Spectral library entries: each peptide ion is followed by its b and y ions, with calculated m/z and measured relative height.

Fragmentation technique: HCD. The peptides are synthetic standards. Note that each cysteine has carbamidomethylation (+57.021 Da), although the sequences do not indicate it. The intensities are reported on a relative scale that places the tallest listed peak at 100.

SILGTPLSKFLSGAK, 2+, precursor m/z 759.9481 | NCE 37
147.113 13 y(1)
201.123 76 b(2)
218.150 6 y(2)
275.171 11 y(3)
314.207 10 b(3)
362.203 24 y(4)
371.229 9 b(4)
419.245 2 y(8)^2
472.277 2 b(5)
475.287 18 y(5)
475.787 5 y(9)^2
524.313 49 y(10)^2
569.329 1 b(6)
574.837 7 y(11)^2
603.348 5 y(12)^2
622.356 36 y(6)
651.377 3 b(13)^2
659.890 7 y(13)^2
750.451 17 y(7)
837.483 45 y(8)
950.567 17 y(9)
1044.609 2 b(10)
1047.620 100 y(10)
1148.667 6 y(11)
1205.689 26 y(12)
1301.746 3 b(13)
1318.773 10 y(13)

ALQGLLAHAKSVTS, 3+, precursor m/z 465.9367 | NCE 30
106.050 18 y(1)
185.128 86 b(2)
207.098 84 y(2)
306.166 3 y(3)
313.187 10 b(3)
365.198 25 y(7)^2
370.208 5 b(4)
400.717 26 y(8)^2
457.259 34 y(9)^2
483.293 5 b(5)
513.801 13 y(10)^2
521.293 19 y(5)
542.311 100 y(11)^2
592.330 30 y(6)
606.341 60 y(12)^2
662.883 5 y(13)^2
729.389 32 y(7)
800.426 25 y(8)
913.510 13 y(9)
1026.594 3 y(10)
1083.616 3 y(11)

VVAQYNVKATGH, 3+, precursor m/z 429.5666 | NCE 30
156.077 46 y(1)
199.144 47 b(2)
213.098 19 y(2)
314.146 14 y(3)
363.698 6 y(7)^2
385.183 31 y(4)
445.230 49 y(8)^2
509.259 28 y(9)^2
513.278 45 y(5)
544.778 100 y(10)^2
594.312 13 y(11)^2
612.346 20 y(6)
726.389 35 y(7)
889.453 69 y(8)

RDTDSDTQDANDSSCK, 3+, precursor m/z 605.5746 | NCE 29
307.143 7 y(2)
396.162 31 b(7)^2
481.208 26 y(4)
488.210 22 b(4)
517.705 8 b(9)^2
575.242 27 b(5)
596.234 30 y(5)
690.269 100 b(6)
710.277 65 y(6)
781.315 32 y(7)
791.317 34 b(7)
896.341 80 y(8)
919.375 7 b(8)
1024.400 7 y(9)
1034.402 8 b(9)

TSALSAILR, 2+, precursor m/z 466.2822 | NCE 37
175.119 37 y(1)
189.087 14 b(2)
260.124 8 b(3)
288.203 8 y(2)
401.287 13 y(3)
472.324 19 y(4)
559.356 100 y(5)
672.440 58 y(6)
743.477 85 y(7)

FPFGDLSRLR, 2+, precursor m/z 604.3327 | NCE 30
175.119 29 y(1)
245.128 19 b(2)
288.203 8 y(2)
322.714 17 y(5)^2
392.197 3 b(3)
408.738 3 y(7)^2
482.272 11 y(8)^2
530.799 100 y(9)^2
564.245 18 b(5)
644.420 25 y(5)
816.469 10 y(7)
920.462 4 b(8)
963.537 14 y(8)
1033.547 14 b(9)

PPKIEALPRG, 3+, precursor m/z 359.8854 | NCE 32
165.100 4 y(3)^2
195.113 7 b(2)
232.140 5 y(2)
318.689 2 b(6)^2
323.208 11 b(3)
329.193 100 y(3)
436.292 4 b(4)
442.277 34 y(4)
490.798 9 y(9)^2
513.314 48 y(5)
565.334 7 b(5)
636.372 11 b(6)
642.357 45 y(6)
755.441 58 y(7)
883.536 9 y(8)

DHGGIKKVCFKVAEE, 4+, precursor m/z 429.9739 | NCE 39
148.060 60 y(1)
253.093 100 b(2)
310.115 20 b(3)
367.136 31 b(4)
368.709 4 b(7)^2
418.243 4 b(8)^2
424.229 4 b(11)^3
457.252 2 b(12)^3
480.220 14 b(5)
498.258 5 b(9)^2
571.792 10 b(10)^2
608.315 5 b(6)
635.840 5 b(11)^2
736.410 3 b(7)
835.478 3 b(8)
995.509 2 b(9)

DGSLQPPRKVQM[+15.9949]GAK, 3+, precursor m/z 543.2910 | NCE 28
147.113 2 y(1)
173.056 8 b(2)
260.088 16 b(3)
373.172 5 b(4)
501.230 4 b(5)
515.795 3 y(9)^2
564.321 100 y(10)^2
628.351 35 y(11)^2
684.893 25 y(12)^2
728.409 19 y(13)^2
756.919 4 y(14)^2